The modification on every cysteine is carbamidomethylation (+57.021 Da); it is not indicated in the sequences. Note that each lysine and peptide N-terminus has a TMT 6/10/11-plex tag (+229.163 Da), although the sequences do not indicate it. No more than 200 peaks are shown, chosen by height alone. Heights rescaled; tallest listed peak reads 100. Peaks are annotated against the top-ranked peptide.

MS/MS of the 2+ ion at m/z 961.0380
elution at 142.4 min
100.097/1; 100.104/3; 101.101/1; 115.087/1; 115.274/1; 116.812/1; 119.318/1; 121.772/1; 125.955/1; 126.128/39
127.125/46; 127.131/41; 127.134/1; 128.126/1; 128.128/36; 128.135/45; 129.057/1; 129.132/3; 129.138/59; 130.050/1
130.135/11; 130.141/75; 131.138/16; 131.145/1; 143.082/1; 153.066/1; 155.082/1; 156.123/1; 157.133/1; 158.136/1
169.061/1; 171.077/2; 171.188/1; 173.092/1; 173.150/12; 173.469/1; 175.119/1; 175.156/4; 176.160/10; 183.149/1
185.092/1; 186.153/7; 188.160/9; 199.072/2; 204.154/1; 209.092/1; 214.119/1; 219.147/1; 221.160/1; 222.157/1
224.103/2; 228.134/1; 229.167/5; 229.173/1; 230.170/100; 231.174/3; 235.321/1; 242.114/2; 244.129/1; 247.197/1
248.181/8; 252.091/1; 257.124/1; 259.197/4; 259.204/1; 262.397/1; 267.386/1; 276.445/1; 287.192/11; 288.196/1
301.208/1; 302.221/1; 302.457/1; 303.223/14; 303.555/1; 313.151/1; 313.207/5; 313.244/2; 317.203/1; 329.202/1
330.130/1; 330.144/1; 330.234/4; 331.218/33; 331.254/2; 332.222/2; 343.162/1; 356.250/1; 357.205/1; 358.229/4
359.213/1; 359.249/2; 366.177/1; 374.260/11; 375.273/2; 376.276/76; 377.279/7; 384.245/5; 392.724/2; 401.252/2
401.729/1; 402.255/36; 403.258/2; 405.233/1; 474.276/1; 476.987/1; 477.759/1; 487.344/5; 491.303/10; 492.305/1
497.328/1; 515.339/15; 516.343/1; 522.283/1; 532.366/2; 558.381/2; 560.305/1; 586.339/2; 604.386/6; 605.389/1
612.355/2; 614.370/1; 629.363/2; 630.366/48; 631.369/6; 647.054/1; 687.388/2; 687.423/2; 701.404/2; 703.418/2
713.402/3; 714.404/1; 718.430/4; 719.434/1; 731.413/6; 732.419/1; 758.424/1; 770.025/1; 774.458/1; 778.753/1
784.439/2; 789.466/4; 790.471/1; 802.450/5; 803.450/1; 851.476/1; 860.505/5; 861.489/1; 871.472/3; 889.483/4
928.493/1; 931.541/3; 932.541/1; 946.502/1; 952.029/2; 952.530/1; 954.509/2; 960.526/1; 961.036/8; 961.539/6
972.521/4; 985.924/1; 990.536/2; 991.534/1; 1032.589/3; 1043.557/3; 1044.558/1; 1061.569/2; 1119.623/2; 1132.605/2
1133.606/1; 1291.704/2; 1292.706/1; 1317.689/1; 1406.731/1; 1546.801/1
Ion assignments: 376.276: y1; 491.303: y2; 604.386: y3; 718.430: y4; 789.466: y5; 860.505: y6; 931.541: y7; 1032.589: y8; 1119.623: y9; 1291.704: y11; 1406.731: y12; 331.218: b1; 402.255: b2; 515.339: b3; 630.366: b4; 731.413: b5; 802.450: b6; 889.483: b7; 990.536: b8; 1061.569: b9; 1132.605: b10; 1317.689: b12; 359.249: y1-NH3; 474.276: y2-NH3; 701.404: y4-NH3; 384.245: b2-H2O; 497.328: b3-H2O; 612.355: b4-H2O; 713.402: b5-H2O; 784.439: b6-H2O; 871.472: b7-H2O; 972.521: b8-H2O; 1043.557: b9-H2O; 303.223: a1; 374.260: a2; 487.344: a3; 703.418: a5; 774.458: a6; 861.489: a7; 952.029: precursor-H2O++; 961.036: precursor++; 115.087: AA-CO internal; 143.082: AA internal; 155.082: TA-H2O internal; 173.092: TA internal; 214.119: AAA internal; 228.134: NL internal; 244.129: TAA internal; 257.124: AAN internal; 343.162: NLD internal; 230.170: cleaved tag; 126.128: reporter; 127.125: reporter; 127.131: reporter; 127.134: reporter; 128.126: reporter; 128.128: reporter; 128.135: reporter; 129.132: reporter; 129.138: reporter; 130.135: reporter; 130.141: reporter; 131.138: reporter; 131.145: reporter; 231.174: cleaved tag isotope; 332.222: b1 isotope; 377.279: y1 isotope; 403.258: b2 isotope; 492.305: y2 isotope; 516.343: b3 isotope; 605.389: y3 isotope; 631.369: b4 isotope; 714.404: b5-H2O isotope; 719.434: y4 isotope; 732.419: b5 isotope; 790.471: y5 isotope; 803.450: b6 isotope; 932.541: y7 isotope; 952.530: precursor-H2O++ isotope; 961.539: precursor++ isotope; 991.534: b8 isotope; 1044.558: b9-H2O isotope; 1133.606: b10 isotope; 1292.706: y11 isotope
Likeliest peptide: TALDTASTAAANLDK
Match probability: 0.99
Close rivals: none
Calculated monoisotopic mass: 1920.0570 Da; Error: +2.3 ppm; Measured neutral mass: 1920.061 Da

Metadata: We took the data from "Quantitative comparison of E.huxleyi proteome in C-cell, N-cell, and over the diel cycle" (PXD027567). The sample was sourced from Emiliania huxleyi. Peptides were produced with trypsin as the protease. The instrument in this experiment was Q Exactive HF; ions were fragmented by HCD.